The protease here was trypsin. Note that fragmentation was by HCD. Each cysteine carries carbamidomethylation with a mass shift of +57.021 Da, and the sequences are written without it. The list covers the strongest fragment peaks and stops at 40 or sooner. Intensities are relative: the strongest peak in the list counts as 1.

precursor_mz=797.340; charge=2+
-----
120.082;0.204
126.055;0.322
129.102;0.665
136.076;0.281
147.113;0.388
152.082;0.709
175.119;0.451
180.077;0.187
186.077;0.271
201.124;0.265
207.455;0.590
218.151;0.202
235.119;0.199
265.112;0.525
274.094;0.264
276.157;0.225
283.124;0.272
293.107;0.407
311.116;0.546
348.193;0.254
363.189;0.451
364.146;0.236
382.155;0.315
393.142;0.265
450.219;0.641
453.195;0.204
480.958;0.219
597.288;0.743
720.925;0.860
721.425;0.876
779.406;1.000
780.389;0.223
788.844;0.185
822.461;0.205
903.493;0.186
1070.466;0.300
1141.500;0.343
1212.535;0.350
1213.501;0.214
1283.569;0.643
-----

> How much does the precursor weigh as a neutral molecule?
The neutral mass is 1592.665 Da, from (m/z − 1.00728) × 2.

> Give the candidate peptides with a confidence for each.
[+42.0106]-HMAAASAECQNYAK
Probability: 99%

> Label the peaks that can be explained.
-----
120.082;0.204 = none
126.055;0.322 = none
129.102;0.665 = y1-H2O
136.076;0.281 = immonium Y
147.113;0.388 = y1
152.082;0.709 = a1
175.119;0.451 = none
180.077;0.187 = b1
186.077;0.271 = none
201.124;0.265 = y2-NH3
207.455;0.590 = none
218.151;0.202 = y2
235.119;0.199 = none
265.112;0.525 = none
274.094;0.264 = none
276.157;0.225 = none
283.124;0.272 = a2
293.107;0.407 = b2-H2O
311.116;0.546 = b2
348.193;0.254 = none
363.189;0.451 = none
364.146;0.236 = b3-H2O
382.155;0.315 = b3
393.142;0.265 = none
450.219;0.641 = none
453.195;0.204 = b4
480.958;0.219 = none
597.288;0.743 = none
720.925;0.860 = none
721.425;0.876 = none
779.406;1.000 = none
780.389;0.223 = none
788.844;0.185 = parent-NH3 2+
822.461;0.205 = none
903.493;0.186 = none
1070.466;0.300 = y9
1141.500;0.343 = y10
1212.535;0.350 = y11
1213.501;0.214 = none
1283.569;0.643 = y12
-----

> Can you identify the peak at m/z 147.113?
m/z 147.113 corresponds to y1, i.e. the last residue (K), charge 1+.

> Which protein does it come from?
Ribosome-binding protein 1 (RRBP1, Q9P2E9), residues 1208 to 1221.